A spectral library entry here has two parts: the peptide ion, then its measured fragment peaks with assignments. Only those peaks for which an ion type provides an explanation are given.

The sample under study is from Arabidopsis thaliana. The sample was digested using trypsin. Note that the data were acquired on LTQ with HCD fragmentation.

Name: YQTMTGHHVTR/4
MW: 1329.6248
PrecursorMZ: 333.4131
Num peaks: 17
101.071 46 immonium Q
104.053 47 immonium M
110.071 278 immonium H
136.075 999 immonium Y
158.092 33 y1-NH3
175.119 241 y1
256.650 62 y4^2
292.128 131 b2
296.133 22 int TGH
319.468 21 b8^3
325.179 88 y5^2
353.692 52 y6^2
375.233 73 y3
393.174 101 b3
395.210 25 y7-H2O^2
404.213 181 y7^2
512.293 151 y4
Assignment confidence: very strong, 99%

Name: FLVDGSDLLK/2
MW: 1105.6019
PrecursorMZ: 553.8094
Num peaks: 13
120.081 999 immonium F
129.102 176 y1-H2O
130.086 74 y1-NH3
147.113 146 y1
233.164 579 a2
260.196 51 y2
261.159 253 b2
373.281 36 y3
375.113 28 int DGSD
632.361 106 y6
747.387 180 y7
846.455 251 y8
959.537 24 y9
Assignment confidence: very strong, 99%

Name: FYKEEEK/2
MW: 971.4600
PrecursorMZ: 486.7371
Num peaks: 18
102.055 133 immonium E
120.081 999 immonium F
129.102 640 y1-H2O
130.086 254 y1-NH3
136.075 651 immonium Y
147.112 500 y1
258.144 141 y2-H2O
276.154 119 y2
283.144 548 a2
311.138 59 b2
387.187 110 y3-H2O
413.202 141 y6^2
516.229 86 y4-H2O
534.238 177 y4
644.320 68 y5-H2O
662.335 446 y5
697.312 56 b5
825.397 242 y6
Assignment confidence: very strong, 98%

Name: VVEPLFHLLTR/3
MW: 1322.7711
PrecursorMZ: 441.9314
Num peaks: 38
102.055 40 immonium E
110.072 194 immonium H
120.081 477 immonium F
158.092 20 y1-NH3
171.149 999 a2
175.119 146 y1
183.149 223 int PL-CO
199.107 57 int EP-CO
199.144 377 b2
201.123 153 int VE-CO
209.093 81 int EP-H2O
211.144 214 int PL
223.156 13 int HL-CO
227.101 22 int EP
229.118 156 int VE
251.149 38 int HL
257.138 31 int FH-CO
259.139 29 y2-NH3
276.166 107 y2
285.134 61 int FH
320.200 229 y5^2
328.185 46 b3
332.870 19 y8^3
358.210 38 int PLF
389.250 201 y3
393.734 194 y6^2
398.217 34 int LFH
450.277 107 y7^2
495.272 23 int PLFH
498.802 543 y8^2
502.334 319 y4
554.319 564 y9-H2O^2
563.320 31 y9^2
622.372 30 y5-NH3
639.395 391 y5
786.461 327 y6
899.547 109 y7
996.596 120 y8
Assignment confidence: very strong, 99%